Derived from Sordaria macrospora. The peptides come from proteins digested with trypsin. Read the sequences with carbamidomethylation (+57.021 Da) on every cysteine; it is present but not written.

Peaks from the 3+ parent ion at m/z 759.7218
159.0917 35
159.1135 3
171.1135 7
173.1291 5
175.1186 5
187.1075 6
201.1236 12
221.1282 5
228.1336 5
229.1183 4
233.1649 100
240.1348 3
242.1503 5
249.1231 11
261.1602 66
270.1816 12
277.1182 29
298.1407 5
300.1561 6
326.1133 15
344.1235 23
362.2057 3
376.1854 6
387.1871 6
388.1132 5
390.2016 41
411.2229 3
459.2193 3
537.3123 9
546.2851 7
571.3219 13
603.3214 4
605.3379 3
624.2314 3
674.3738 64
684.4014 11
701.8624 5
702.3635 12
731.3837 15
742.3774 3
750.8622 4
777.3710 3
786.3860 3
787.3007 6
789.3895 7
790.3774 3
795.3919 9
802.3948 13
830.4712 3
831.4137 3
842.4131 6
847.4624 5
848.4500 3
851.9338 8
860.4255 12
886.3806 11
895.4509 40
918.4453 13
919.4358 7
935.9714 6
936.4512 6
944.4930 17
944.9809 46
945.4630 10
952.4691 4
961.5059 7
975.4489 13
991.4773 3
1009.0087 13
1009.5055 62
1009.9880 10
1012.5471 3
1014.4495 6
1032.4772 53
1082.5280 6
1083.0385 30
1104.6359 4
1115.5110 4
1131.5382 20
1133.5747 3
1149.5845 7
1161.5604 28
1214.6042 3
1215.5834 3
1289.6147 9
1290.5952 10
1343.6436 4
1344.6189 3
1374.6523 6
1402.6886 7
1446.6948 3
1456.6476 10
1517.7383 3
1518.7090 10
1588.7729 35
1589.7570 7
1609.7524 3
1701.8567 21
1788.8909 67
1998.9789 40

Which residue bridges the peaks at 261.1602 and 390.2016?
Difference 129.0414, in line with glutamate (E) (residue mass 129.0426).

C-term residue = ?
Lysine [K].

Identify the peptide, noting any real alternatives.
IFEVSLADLQKDEDHSFRK - 99%

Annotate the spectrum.
233.1649 a2 | 1788.8909 y15 | 261.1602 b2 | 674.3738 y5 | 390.2016 b3 | 1998.9789 y17-18 | 1588.7729 y13 | 277.1182 FE internal | 1161.5604 y9 | 1701.8567 y14 | 944.4930 y16(2+) | 802.3948 b14(2+) | 1009.0087 y17(2+) | 918.4453 y7 | 201.1236 SL internal | 249.1231 FE-28 internal | 537.3123 y4 | 1289.6147 y10 | 789.3895 y6 | 1402.6886 y11 | 387.1871 SLAD internal | 1082.5280 y18(2+) | 842.4131 y14-18(2+) | 187.1075 VS internal | 300.1561 LAD internal | 376.1854 FEV internal | 935.9714 y16-17(2+) | 701.8624 y11(2+) | 173.1291 SL-28 internal | 242.1503 LQ internal | 750.8622 y12-17(2+) | 229.1183 EV internal | 786.3860 y13-17(2+) | 159.1135 VS-28 internal | 362.2057 a3 | 1517.7383 y12

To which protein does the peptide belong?
Small ribosomal subunit protein eS1 (RPS1, A0A8S8ZXF1), residues 65 to 83.

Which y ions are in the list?
y4, y5, y6, y7, y9, y10, y11, y12, y13, y14, y15, y16, y17 and y18.